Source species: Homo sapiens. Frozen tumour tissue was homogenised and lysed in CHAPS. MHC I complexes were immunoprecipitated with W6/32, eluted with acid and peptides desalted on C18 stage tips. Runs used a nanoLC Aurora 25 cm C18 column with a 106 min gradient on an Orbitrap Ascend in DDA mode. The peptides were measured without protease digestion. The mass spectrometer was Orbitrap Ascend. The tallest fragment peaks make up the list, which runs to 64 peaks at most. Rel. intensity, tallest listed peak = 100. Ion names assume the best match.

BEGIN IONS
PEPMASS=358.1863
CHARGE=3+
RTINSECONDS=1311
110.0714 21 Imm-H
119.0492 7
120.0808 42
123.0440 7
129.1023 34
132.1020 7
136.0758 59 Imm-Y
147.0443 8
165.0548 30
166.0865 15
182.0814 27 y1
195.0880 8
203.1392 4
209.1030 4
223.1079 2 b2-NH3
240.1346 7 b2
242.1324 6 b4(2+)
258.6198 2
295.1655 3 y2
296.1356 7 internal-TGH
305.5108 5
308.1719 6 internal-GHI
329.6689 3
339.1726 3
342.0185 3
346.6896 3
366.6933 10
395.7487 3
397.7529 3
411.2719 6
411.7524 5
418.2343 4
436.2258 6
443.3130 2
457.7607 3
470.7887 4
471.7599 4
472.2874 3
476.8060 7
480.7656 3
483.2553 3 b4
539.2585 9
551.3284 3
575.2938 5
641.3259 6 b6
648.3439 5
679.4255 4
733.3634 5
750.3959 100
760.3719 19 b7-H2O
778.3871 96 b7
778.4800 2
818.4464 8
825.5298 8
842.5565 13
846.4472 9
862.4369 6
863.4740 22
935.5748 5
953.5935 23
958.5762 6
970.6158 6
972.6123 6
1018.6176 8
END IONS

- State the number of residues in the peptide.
  Number of residues: 9.

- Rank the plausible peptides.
  (pyro)-QKKDTGHIY (prob. 99%)